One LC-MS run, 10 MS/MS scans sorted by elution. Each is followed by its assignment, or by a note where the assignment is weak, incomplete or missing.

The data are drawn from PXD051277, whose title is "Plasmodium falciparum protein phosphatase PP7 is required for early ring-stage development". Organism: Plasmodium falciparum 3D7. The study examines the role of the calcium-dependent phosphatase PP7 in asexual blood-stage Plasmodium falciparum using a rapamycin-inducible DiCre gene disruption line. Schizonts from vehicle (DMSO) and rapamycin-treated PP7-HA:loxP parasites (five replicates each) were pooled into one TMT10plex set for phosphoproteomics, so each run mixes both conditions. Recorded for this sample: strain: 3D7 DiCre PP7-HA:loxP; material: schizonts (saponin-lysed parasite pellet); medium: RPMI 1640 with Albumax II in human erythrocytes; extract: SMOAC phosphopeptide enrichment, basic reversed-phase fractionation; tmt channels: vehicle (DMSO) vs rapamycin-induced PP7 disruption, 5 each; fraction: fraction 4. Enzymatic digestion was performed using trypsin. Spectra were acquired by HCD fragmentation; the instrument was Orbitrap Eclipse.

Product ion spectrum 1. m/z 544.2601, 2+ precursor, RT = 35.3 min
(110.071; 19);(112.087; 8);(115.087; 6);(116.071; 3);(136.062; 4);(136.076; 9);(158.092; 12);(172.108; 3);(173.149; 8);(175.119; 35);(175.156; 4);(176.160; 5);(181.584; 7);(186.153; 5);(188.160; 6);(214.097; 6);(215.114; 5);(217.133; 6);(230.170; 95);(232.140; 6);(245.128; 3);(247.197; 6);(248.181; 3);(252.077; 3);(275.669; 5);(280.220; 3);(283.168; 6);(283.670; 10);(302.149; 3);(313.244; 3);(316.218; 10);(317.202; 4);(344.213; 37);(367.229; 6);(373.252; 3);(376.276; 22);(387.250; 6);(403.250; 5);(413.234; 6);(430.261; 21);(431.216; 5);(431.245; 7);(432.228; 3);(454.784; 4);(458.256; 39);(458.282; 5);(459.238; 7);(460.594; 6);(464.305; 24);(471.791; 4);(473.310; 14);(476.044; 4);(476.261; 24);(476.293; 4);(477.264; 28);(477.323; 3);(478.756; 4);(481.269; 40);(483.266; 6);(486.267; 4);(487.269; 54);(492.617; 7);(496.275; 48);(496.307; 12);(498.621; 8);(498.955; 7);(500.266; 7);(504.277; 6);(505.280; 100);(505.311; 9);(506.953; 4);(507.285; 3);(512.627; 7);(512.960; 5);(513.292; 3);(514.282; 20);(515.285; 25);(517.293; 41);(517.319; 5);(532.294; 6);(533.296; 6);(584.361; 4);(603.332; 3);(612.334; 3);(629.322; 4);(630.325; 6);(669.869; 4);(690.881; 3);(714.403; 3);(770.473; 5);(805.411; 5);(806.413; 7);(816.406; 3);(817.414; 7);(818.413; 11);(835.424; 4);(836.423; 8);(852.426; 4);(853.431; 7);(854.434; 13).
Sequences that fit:
#1 [TMT6plex]-NST[Phospho]PFGR 0.95
Ions assigned: y1 175.119 | y2 232.140 | y4 476.261 | b1 344.213 | b2 431.245 | y1-NH3 158.092 | y2-NH3 215.114 | y4-NH3 459.238 | b2-H2O 413.234 | b3-H3PO4 514.282 | a1 316.218 | a2 403.250 | Imm-R-NH3 112.087 | intact tag 230.170

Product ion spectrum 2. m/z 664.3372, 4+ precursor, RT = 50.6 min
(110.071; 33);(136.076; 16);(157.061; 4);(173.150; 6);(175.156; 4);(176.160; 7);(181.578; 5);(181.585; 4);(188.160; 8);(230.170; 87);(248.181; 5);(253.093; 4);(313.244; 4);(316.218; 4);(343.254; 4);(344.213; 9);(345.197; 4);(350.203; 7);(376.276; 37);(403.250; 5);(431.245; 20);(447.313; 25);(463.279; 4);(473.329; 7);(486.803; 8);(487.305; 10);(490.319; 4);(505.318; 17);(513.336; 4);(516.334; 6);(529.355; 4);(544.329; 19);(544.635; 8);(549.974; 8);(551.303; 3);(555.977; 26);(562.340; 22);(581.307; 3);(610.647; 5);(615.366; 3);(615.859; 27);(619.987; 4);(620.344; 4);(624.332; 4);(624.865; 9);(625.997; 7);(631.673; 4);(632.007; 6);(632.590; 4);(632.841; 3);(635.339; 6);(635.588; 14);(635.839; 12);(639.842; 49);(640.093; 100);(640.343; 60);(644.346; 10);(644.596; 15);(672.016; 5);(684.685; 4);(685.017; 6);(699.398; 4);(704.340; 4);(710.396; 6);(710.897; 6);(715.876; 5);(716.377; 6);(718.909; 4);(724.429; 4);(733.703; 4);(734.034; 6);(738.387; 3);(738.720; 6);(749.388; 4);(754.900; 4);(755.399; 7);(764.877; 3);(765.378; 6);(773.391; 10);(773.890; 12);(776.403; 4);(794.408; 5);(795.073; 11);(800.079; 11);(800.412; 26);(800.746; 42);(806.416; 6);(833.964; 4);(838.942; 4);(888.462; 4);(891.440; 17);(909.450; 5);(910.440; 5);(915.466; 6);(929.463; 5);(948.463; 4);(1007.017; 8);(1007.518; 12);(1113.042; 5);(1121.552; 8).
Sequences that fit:
#1 [TMT6plex]-NSIYSDT[Phospho]QSSK[TMT6plex]REDEK[TMT6plex] 0.40
#2 [TMT6plex]-NSIYS[Phospho]DTQSSK[TMT6plex]REDEK[TMT6plex] 0.40
#3 [TMT6plex]-NSIYSDTQS[Phospho]SK[TMT6plex]REDEK[TMT6plex] 0.10
#4 [TMT6plex]-NSIYSDTQSS[Phospho]K[TMT6plex]REDEK[TMT6plex] 0.05
Ions assigned (first sequence): y1 376.276 | y2 505.318 | y3 620.344 | y4 749.388 | y8(2+) 718.909 | y13(3+) 704.340 | b1 344.213 | b2 431.245 | b3 544.329 | b6 909.450 | y2-H2O 487.305 | y5-NH3 888.462 | y8-NH3(2+) 710.396 | y13-H3PO4(2+) 1007.017 | b6-H2O 891.440 | a1 316.218 | a2 403.250 | a3 516.334 | precursor-H3PO4(4+) 639.842 | Imm-Y 136.076 | intact tag 230.170 | precursor-H3PO4(4+) iso1 640.093 | precursor-H3PO4(4+) iso2 640.343 | y8-NH3(2+) iso1 710.897 | y13-H3PO4(2+) iso1 1007.518

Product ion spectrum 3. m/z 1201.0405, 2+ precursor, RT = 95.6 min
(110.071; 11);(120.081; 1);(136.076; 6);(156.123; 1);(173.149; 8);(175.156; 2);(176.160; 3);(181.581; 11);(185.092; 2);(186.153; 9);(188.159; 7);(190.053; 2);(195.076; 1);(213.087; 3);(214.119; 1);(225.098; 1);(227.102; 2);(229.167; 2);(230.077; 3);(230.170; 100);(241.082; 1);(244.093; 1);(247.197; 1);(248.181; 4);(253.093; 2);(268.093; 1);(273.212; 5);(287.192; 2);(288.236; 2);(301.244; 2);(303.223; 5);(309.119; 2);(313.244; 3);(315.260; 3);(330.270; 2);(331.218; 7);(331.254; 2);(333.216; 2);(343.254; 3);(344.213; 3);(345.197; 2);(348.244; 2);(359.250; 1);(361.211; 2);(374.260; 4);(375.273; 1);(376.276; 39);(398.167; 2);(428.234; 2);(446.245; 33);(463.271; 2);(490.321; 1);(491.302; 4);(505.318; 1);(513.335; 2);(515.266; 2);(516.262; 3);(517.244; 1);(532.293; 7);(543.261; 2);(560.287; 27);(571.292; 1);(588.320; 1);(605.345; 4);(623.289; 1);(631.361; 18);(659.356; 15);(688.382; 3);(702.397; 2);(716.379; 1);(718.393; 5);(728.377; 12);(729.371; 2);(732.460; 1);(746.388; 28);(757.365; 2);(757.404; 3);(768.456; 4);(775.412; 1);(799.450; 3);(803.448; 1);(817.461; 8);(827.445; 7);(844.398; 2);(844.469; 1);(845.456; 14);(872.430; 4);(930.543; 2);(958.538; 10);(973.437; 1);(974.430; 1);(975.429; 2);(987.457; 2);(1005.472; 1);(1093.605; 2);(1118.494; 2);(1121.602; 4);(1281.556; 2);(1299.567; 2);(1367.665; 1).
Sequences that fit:
#1 [TMT6plex]-TDNVSVIYMDDS[Phospho]M[Oxidation]NDK[TMT6plex] 0.75
#2 [TMT6plex]-TDNVSVIYM[Oxidation]DDS[Phospho]MNDK[TMT6plex] 0.20
Ions assigned (first sequence): y1 376.276 | y2 491.302 | y3 605.345 | b1 331.218 | b2 446.245 | b3 560.287 | b4 659.356 | b5 746.388 | b6 845.456 | b7 958.538 | b8 1121.602 | b10 1367.665 | y1-NH3 359.250 | y3-NH3 588.320 | y4-CH4SO 688.382 | b2-H2O 428.234 | b3-NH3 543.261 | b5-H2O 728.377 | b6-H2O 827.445 | a1 303.223 | a3 532.293 | a4 631.361 | a5 718.393 | a6 817.461 | a7 930.543 | a8 1093.605 | int(NV) 214.119 | int(DN) 230.077 | Imm-Y 136.076 | intact tag 230.170

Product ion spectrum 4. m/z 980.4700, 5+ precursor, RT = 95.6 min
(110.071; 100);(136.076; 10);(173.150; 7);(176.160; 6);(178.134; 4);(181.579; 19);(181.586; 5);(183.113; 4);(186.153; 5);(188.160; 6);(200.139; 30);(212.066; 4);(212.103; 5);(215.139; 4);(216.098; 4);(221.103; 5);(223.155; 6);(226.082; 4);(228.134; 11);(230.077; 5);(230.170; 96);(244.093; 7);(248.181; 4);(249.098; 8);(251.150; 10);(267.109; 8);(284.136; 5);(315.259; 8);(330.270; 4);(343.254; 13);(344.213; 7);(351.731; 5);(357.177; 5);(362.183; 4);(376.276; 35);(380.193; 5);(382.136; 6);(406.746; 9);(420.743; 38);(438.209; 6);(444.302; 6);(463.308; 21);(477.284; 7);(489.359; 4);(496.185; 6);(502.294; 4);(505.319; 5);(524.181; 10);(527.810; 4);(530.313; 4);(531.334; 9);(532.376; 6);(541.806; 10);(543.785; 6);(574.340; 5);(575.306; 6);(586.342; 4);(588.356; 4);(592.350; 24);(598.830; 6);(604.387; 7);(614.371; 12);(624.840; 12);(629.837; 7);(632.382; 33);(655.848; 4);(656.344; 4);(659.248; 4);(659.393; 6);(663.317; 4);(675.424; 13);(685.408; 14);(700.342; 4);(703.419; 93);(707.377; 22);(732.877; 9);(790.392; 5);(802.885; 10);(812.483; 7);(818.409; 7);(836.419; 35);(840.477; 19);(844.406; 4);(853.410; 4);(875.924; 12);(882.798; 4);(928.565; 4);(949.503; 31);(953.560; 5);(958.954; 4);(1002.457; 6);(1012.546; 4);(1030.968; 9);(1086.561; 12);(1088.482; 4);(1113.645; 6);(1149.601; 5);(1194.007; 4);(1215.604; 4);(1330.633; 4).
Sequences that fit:
#1 [TMT6plex]-ITSTAHLENNTNNQGNGK[TMT6plex]DEYAS[Phospho]DTLLQDEHLEDESK[TMT6plex] 0.40
#2 [TMT6plex]-ITSTAHLENNTNNQGNGK[TMT6plex]DEYASDT[Phospho]LLQDEHLEDESK[TMT6plex] 0.25
#3 [TMT6plex]-ITSTAHLENNT[Phospho]NNQGNGK[TMT6plex]DEYASDTLLQDEHLEDESK[TMT6plex] 0.20
#4 [TMT6plex]-ITSTAHLENNTNNQGNGK[TMT6plex]DEY[Phospho]ASDTLLQDEHLEDESK[TMT6plex] 0.15
Ions assigned (first sequence): y1 376.276 | y2 463.308 | y3 592.350 | y4 707.377 | y5 836.419 | y6 949.503 | y7 1086.561 | y7(2+) 543.785 | y8 1215.604 | y9 1330.633 | b1 343.254 | b2 444.302 | b3 531.334 | b4 632.382 | b5 703.419 | b6 840.477 | b6(2+) 420.743 | b7 953.560 | b7(2+) 477.284 | b8(2+) 541.806 | b9(2+) 598.830 | b10(2+) 655.848 | y2-H2O(2+) 223.155 | y3-H2O 574.340 | y5-H2O 818.409 | b4-H2O 614.371 | b5-H2O 685.408 | b14-NH3(2+) 875.924 | a1 315.259 | a4 604.387 | a5 675.424 | a6 812.483 | int(TL) 215.139 | int(NT) 216.098 | int(EN-H2O) 226.082 | int(EN) 244.093 | int(EH-H2O) 249.098 | int(HL) 251.150 | int(EH) 267.109 | int(LEN) 357.177 | int(HLE-H2O) 362.183 | int(HLE) 380.193 | int(DEH) 382.136 | int(GK[TMT6plex]D) 530.313 | Imm-H 110.071 | Imm-Y 136.076 | intact tag 230.170 | b10(2+) iso1 656.344

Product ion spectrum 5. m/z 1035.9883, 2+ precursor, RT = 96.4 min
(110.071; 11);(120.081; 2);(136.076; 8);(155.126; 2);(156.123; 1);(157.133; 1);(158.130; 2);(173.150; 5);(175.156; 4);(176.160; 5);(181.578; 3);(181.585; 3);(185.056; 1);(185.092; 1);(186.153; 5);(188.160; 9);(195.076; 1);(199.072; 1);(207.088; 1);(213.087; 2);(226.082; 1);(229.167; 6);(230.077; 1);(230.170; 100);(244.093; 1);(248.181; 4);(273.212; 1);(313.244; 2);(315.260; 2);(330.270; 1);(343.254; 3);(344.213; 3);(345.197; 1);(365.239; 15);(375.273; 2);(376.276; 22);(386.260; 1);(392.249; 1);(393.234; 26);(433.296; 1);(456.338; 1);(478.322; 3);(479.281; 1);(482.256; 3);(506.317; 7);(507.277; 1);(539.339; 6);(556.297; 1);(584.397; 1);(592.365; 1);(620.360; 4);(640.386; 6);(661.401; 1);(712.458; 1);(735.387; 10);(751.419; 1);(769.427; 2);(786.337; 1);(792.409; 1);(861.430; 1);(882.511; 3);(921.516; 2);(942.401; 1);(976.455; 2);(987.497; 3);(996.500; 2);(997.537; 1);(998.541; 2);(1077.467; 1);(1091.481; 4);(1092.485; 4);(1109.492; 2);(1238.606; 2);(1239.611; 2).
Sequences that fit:
#1 [TMT6plex]-YINDGS[Phospho]DDLETYK[TMT6plex] 0.99
Ions assigned: y1 376.276 | y2 539.339 | y3 640.386 | y4 769.427 | y5 882.511 | y6 997.537 | b1 393.234 | b2 506.317 | b3 620.360 | b4 735.387 | b5 792.409 | y4-H2O 751.419 | y9-H3PO4 1238.606 | b6-H3PO4 861.430 | b7-H3PO4 976.455 | b8-H3PO4 1091.481 | a1 365.239 | a2 478.322 | a3 592.365 | Imm-Y 136.076 | intact tag 230.170 | y6 iso1 998.541 | b8-H3PO4 iso1 1092.485 | y9-H3PO4 iso1 1239.611

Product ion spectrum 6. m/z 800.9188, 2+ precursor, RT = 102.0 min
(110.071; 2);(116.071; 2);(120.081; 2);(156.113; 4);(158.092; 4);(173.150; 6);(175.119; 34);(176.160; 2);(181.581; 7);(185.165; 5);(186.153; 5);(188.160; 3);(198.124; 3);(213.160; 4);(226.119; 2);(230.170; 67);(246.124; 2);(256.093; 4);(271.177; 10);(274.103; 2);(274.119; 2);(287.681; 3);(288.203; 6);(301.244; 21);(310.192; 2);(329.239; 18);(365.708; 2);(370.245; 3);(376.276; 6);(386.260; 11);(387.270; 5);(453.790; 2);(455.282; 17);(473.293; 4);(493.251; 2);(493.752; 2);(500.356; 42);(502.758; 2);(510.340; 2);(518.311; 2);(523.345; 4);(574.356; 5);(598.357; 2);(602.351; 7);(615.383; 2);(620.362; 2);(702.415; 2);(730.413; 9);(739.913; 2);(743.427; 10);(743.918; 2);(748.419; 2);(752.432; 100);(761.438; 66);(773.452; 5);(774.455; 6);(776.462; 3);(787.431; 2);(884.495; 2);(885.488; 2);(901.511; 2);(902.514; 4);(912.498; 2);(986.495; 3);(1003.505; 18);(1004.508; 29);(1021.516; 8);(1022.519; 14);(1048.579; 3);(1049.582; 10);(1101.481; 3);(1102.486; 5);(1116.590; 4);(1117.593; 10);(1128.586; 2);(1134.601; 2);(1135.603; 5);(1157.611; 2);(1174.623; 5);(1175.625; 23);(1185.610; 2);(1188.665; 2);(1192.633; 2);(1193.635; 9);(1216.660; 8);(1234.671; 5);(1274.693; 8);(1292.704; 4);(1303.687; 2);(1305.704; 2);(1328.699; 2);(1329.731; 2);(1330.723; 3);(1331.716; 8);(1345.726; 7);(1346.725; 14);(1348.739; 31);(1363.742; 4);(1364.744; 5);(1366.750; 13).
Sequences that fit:
#1 [TMT6plex]-VGS[Phospho]FQGTDIVIR 0.99
Ions assigned: y1 175.119 | y2 288.203 | y3 387.270 | y4 500.356 | y5 615.383 | y7 773.452 | y8 901.511 | y9 1048.579 | b1 329.239 | b2 386.260 | b8 1101.481 | y1-NH3 158.092 | y2-NH3 271.177 | y3-NH3 370.245 | y5-NH3 598.357 | y10-H3PO4 1117.593 | y11-H3PO4 1174.623 | b3-H3PO4 455.282 | b4-H3PO4 602.351 | b5-H3PO4 730.413 | b6-H3PO4 787.431 | b8-H3PO4 1003.505 | b9-H3PO4 1116.590 | a1 301.244 | int(GTD-H2O) 256.093 | int(GTD) 274.103 | Imm-F 120.081 | intact tag 230.170

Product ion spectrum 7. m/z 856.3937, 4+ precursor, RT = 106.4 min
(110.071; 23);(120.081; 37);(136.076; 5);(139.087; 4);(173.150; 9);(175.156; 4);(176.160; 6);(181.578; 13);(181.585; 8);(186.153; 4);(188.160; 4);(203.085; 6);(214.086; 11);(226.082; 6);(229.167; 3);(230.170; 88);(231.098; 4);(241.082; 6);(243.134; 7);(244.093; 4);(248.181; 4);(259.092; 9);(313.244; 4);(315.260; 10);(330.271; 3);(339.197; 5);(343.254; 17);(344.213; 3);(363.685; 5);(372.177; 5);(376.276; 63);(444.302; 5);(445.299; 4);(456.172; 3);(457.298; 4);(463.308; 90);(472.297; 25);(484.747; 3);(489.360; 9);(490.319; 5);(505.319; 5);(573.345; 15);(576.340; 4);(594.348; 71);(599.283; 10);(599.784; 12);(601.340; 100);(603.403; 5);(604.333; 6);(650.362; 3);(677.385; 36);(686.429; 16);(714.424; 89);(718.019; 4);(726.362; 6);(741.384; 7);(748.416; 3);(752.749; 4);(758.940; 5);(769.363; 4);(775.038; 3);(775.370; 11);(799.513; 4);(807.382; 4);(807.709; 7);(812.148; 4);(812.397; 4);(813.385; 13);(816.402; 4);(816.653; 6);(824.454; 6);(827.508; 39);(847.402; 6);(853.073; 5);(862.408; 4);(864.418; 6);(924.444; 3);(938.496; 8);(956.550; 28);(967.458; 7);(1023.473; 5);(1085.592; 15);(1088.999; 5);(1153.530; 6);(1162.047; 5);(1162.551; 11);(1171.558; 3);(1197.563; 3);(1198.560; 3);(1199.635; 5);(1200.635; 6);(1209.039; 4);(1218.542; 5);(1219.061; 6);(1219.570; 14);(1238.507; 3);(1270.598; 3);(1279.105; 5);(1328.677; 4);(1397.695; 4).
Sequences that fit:
#1 [TMT6plex]-LEEIIEENES[Phospho]HTERTEGDNFM[Oxidation]MSK[TMT6plex] 0.60
#2 [TMT6plex]-LEEIIEENESHT[Phospho]ERTEGDNFM[Oxidation]MSK[TMT6plex] 0.20
#3 [TMT6plex]-LEEIIEENESHTERT[Phospho]EGDNFM[Oxidation]MSK[TMT6plex] 0.20
Ions assigned (first sequence): y1 376.276 | y2 463.308 | y3 594.348 | y4 741.384 | b1 343.254 | b2 472.297 | b3 601.340 | b4 714.424 | b5 827.508 | b6 956.550 | b7 1085.592 | b8 1199.635 | b9 1328.677 | b17(2+) 1153.530 | y2-H2O 445.299 | y3-H2O 576.340 | y4-CH4SO 677.385 | y5-CH4SO 824.454 | y6-CH4SO 938.496 | b10-H3PO4 1397.695 | b18-H3PO4(2+) 1162.047 | b19-H3PO4(2+) 1219.061 | a1 315.260 | a2 444.302 | a3 573.345 | a4 686.429 | a5 799.513 | int(EN-H2O) 226.082 | int(TE) 231.098 | int(EE-H2O) 241.082 | int(EI) 243.134 | int(EN) 244.093 | int(EE) 259.092 | int(EEI) 372.177 | Imm-H 110.071 | Imm-F 120.081 | intact tag 230.170 | b18-H3PO4(2+) iso1 1162.551 | b8 iso1 1200.635 | b19-H3PO4(2+) iso1 1219.570

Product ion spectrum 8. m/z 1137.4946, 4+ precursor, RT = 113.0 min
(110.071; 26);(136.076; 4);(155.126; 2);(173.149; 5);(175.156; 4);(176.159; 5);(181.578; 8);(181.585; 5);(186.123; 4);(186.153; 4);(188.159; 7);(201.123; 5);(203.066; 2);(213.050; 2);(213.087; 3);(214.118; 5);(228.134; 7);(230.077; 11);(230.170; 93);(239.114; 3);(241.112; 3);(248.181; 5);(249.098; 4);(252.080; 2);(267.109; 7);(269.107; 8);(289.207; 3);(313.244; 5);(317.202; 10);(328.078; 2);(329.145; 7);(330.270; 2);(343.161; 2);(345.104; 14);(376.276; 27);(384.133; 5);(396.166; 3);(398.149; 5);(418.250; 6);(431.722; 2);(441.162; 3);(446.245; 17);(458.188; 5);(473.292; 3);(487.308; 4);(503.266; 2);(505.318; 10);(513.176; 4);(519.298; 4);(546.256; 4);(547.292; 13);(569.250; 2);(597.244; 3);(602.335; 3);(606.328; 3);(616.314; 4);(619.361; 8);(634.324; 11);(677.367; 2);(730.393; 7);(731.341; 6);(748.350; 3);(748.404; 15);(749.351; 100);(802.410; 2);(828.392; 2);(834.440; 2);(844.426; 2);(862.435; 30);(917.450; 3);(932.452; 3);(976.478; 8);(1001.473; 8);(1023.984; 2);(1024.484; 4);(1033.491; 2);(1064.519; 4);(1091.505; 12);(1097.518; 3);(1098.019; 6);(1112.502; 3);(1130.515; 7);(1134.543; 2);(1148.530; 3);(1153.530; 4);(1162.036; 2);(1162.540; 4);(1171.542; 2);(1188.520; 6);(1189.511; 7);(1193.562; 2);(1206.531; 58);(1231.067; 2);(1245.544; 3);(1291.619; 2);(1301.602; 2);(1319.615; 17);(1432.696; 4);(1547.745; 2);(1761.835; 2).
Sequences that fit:
#1 [TMT6plex]-SETSDINDDLINVDMHEFS[Phospho]NNEK[TMT6plex]DESS[Phospho]DENEK[TMT6plex] 0.45
#2 [TMT6plex]-SETSDINDDLINVDMHEFSNNEK[TMT6plex]DES[Phospho]S[Phospho]DENEK[TMT6plex] 0.25
#3 [TMT6plex]-SETSDINDDLINVDMHEFS[Phospho]NNEK[TMT6plex]DES[Phospho]SDENEK[TMT6plex] 0.25
Ions assigned (first sequence): y1 376.276 | y2 505.318 | y3 619.361 | y4 748.404 | b1 317.202 | b2 446.245 | b3 547.292 | b4 634.324 | b5 749.351 | b6 862.435 | b7 976.478 | b8 1091.505 | b9 1206.531 | b10 1319.615 | b11 1432.696 | y2-H2O 487.308 | y3-NH3 602.335 | y4-H2O 730.393 | y6-H3PO4 932.452 | y8-H3PO4 1148.530 | b4-H2O 616.314 | b5-H2O 731.341 | b6-H2O 844.426 | b9-H2O 1188.520 | b9-NH3 1189.511 | b10-H2O 1301.602 | a1 289.207 | a2 418.250 | a3 519.298 | a4 606.328 | a6 834.440 | a10 1291.619 | int(NV-CO) 186.123 | int(SD) 203.066 | int(NV) 214.118 | int(IN) 228.134 | int(ND) 230.077 | int(HE-CO) 239.114 | int(MH-CO) 241.112 | int(HE-H2O) 249.098 | int(HE) 267.109 | int(MH) 269.107 | int(NVD) 329.145 | int(DIN) 343.161 | int(NDD) 345.104 | int(DMH) 384.133 | int(MHE) 398.149 | int(DIND) 458.188 | int(K[TMT6plex]D) 473.292 | int(DMHE) 513.176 | Imm-H 110.071 | intact tag 230.170

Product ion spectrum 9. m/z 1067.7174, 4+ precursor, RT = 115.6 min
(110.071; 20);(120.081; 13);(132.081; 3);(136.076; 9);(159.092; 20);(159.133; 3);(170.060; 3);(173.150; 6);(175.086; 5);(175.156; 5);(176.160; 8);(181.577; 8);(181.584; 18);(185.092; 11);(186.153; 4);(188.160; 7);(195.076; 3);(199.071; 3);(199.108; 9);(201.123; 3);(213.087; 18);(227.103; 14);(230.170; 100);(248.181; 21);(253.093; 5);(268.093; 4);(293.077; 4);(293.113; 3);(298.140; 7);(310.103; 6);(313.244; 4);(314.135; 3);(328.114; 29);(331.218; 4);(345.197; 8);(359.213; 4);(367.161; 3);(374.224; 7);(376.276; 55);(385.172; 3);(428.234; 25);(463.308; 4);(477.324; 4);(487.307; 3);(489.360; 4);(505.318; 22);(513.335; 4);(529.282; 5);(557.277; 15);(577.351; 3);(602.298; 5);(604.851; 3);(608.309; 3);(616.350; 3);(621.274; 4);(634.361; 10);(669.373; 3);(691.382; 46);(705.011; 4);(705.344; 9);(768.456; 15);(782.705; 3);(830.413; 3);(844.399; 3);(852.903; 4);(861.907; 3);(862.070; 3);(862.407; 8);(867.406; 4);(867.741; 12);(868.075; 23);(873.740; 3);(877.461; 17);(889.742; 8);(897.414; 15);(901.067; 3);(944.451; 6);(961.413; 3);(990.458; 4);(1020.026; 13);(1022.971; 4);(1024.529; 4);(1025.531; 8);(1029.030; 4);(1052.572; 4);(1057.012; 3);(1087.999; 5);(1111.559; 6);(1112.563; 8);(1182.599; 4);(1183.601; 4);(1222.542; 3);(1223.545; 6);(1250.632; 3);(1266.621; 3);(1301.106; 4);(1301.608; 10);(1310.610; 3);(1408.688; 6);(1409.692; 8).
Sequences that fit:
#1 [TMT6plex]-M[Oxidation]DEPQDY[Phospho]GK[TMT6plex]S[Phospho]NSRNDEMLDPEASFWGEEK[TMT6plex] 0.35
#2 [TMT6plex]-M[Oxidation]DEPQDY[Phospho]GK[TMT6plex]SNS[Phospho]RNDEMLDPEASFWGEEK[TMT6plex] 0.30
#3 [TMT6plex]-M[Oxidation]DEPQDYGK[TMT6plex]S[Phospho]NS[Phospho]RNDEMLDPEASFWGEEK[TMT6plex] 0.25
Ions assigned (first sequence): y1 376.276 | y2 505.318 | y3 634.361 | y4 691.382 | y5 877.461 | y6 1024.529 | y7 1111.559 | y8 1182.599 | y10 1408.688 | b3 621.274 | b6 961.413 | y2-H2O 487.307 | y3-H2O 616.350 | b2-CH4SO 428.234 | b3-CH4SO 557.277 | b6-CH4SO 897.414 | b13-H3PO4(2+) 1022.971 | int(PEA) 298.140 | int(PEAS) 385.172 | Imm-F 120.081 | Imm-Y 136.076 | Imm-W 159.092 | intact tag 230.170 | y7 iso1 1112.563 | y8 iso1 1183.601 | y10 iso1 1409.692

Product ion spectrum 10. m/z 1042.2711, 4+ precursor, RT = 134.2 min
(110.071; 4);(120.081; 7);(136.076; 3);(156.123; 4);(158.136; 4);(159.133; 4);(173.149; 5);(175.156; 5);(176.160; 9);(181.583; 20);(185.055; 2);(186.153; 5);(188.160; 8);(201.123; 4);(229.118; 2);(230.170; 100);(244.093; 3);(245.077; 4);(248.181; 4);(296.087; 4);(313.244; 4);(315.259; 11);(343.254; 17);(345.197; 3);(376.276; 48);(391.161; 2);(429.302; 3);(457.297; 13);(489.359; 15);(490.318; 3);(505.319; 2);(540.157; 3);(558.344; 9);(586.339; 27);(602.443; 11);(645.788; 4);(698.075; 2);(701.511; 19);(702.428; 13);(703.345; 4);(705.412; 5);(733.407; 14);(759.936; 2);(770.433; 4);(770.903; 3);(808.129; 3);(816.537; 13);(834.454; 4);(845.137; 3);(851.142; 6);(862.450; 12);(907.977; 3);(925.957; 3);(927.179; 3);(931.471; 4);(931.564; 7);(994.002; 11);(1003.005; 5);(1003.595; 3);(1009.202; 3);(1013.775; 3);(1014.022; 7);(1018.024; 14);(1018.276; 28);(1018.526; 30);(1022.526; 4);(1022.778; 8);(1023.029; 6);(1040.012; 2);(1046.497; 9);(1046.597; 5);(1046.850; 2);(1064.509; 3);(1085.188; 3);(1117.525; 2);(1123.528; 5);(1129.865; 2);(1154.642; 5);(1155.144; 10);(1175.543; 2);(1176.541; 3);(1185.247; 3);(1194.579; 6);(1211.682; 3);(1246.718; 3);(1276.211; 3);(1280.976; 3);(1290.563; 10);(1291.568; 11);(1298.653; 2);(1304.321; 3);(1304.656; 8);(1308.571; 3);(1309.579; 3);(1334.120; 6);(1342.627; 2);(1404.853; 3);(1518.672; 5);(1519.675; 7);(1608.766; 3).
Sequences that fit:
#1 [TMT6plex]-LNEFES[Phospho]DEDIDELSESK[TMT6plex]EDK[TMT6plex]DDDVLIK[TMT6plex] 0.98
Ions assigned: y1 376.276 | y2 489.359 | y3 602.443 | y4 701.511 | y5 816.537 | y6 931.564 | y7 1046.597 | y8(2+) 702.428 | y9(2+) 759.936 | y12(3+) 698.075 | y14(2+) 1154.642 | b1 343.254 | b2 457.297 | b3 586.339 | b4 733.407 | b5 862.450 | b6-H3PO4 931.471 | b7-H3PO4 1046.497 | b8-H3PO4 1175.543 | b9-H3PO4 1290.563 | b11-H3PO4 1518.672 | a1 315.259 | a2 429.302 | a3 558.344 | a4 705.412 | a5 834.454 | int(NEF) 391.161 | int(DK[TMT6plex]DD) 703.345 | Imm-F 120.081 | intact tag 230.170 | y14(2+) iso1 1155.144 | b8-H3PO4 iso1 1176.541 | b9-H3PO4 iso1 1291.568 | b11-H3PO4 iso1 1519.675